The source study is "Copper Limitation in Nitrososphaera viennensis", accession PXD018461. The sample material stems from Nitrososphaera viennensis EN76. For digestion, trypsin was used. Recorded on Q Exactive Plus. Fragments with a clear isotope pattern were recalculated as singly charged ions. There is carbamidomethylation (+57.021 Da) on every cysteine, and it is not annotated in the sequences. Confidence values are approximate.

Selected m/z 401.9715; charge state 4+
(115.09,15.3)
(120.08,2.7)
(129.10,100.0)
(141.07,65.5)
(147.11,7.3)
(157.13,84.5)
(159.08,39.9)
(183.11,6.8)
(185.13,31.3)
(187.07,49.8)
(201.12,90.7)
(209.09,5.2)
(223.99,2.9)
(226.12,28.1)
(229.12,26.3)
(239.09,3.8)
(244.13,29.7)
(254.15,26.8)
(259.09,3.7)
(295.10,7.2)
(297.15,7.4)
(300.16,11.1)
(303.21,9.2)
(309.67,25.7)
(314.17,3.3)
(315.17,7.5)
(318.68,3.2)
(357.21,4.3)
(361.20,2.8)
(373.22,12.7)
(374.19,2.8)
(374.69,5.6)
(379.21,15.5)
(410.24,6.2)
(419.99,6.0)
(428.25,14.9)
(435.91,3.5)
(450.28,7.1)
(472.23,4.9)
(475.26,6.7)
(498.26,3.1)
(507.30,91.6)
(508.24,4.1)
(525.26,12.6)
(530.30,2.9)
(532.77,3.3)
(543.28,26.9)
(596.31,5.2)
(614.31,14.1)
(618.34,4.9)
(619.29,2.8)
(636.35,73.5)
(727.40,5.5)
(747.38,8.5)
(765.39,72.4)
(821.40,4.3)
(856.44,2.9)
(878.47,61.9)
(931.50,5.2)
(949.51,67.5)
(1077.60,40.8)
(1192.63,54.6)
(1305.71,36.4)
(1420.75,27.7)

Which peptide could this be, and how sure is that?
LADLDKALEEGFRK
Certainty: 99%

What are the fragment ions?
| m/z | ion |
|---|---|
| 120.08 | immonium F |
| 129.10 | y1-H2O |
| 147.11 | y1 |
| 157.13 | a2 |
| 159.08 | AD-CO internal |
| 185.13 | b2 |
| 187.07 | AD internal |
| 201.12 | DL-CO internal |
| 229.12 | DL internal |
| 244.13 | DK internal |
| 254.15 | y4^2 |
| 259.09 | EE internal |
| 300.16 | b3 |
| 303.21 | y2 |
| 309.67 | y5-H2O^2 |
| 314.17 | ALE internal |
| 315.17 | DKA internal |
| 318.68 | y5^2 |
| 357.21 | LDK internal |
| 361.20 | GFR internal |
| 374.19 | y6-H2O^2 |
| 428.25 | LDKA internal |
| 435.91 | y11^3 |
| 450.28 | y3 |
| 475.26 | y8^2 |
| 507.30 | y4 |
| 530.30 | y9-H2O^2 |
| 618.34 | y5-H2O |
| 636.35 | y5 |
| 727.40 | b7 |
| 747.38 | y6-H2O |
| 765.39 | y6 |
| 878.47 | y7 |
| 931.50 | y8-H2O |
| 949.51 | y8 |
| 1077.60 | y9 |
| 1192.63 | y10 |
| 1305.71 | y11 |
| 1420.75 | y12 |

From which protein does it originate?
A-type ATP synthase subunit A (atpA, A0A060HN08), residues 572 to 585.

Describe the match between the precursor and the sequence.
Error 0.0 ppm vs. calculated m/z 401.9715.

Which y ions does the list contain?
y1, y2, y3, y4, y5, y6, y7, y8, y9, y10, y11 and y12.

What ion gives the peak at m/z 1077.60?
m/z 1077.60 is due to y9, that is, the last 9 residues (KALEEGFRK), charge 1+.